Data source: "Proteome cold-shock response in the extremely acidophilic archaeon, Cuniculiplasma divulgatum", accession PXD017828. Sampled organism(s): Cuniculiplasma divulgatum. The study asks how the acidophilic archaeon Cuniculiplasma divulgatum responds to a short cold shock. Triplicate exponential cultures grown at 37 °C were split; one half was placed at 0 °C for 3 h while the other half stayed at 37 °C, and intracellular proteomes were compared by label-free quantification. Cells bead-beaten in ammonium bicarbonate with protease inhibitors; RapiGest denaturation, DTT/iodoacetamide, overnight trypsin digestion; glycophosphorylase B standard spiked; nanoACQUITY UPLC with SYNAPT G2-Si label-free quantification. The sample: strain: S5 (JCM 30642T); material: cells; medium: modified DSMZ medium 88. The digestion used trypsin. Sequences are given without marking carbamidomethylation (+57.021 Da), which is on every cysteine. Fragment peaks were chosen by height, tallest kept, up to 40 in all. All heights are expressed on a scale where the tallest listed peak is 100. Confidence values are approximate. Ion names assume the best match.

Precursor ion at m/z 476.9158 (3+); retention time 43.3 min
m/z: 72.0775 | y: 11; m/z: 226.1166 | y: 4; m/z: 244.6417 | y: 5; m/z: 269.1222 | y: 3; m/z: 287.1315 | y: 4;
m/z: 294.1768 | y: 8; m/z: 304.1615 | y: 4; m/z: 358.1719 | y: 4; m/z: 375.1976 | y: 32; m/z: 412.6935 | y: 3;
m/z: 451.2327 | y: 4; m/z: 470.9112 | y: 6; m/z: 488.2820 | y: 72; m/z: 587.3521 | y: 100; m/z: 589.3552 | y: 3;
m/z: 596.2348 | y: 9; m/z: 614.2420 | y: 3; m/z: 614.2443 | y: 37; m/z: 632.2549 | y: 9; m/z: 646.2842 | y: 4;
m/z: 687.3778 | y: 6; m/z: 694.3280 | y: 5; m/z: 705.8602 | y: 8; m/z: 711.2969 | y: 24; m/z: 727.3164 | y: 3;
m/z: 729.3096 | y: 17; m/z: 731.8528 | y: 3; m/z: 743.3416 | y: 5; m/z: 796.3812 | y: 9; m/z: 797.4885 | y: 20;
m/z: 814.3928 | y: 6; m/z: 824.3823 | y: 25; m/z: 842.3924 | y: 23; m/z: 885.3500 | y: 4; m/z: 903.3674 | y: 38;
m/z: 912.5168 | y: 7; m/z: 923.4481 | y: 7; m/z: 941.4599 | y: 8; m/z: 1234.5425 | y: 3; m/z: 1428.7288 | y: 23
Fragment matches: 304.1615: y2 | 375.1976: y3 | 488.2820: y4 | 244.6417: y4(2+) | 587.3521: y5 | 294.1768: y5(2+) | 797.4885: y7 | 912.5168: y8 | 632.2549: b6 | 729.3096: b7 | 842.3924: b8 | 941.4599: b9 | 287.1315: y2-17 | 358.1719: y3-17 | 614.2420: b6-18 | 711.2969: b7-18 | 824.3823: b8-18 | 412.6935: b8-18(2+) | 923.4481: b9-18 | 814.3928: a8 | 470.9112: precursor-18(3+) | 1428.7288: precursor
Peptide call: EGSDKDPIVIAER
Estimated confidence: 99%
Alternative assignments: none in contention
PTMs: none | Formula: C60H101N17O23 | Calculated monoisotopic mass: 1427.7256 Da | Bonds covered: 7 of 12 | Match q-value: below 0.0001 | Stretches of unproven order: E1-K5, E12-R13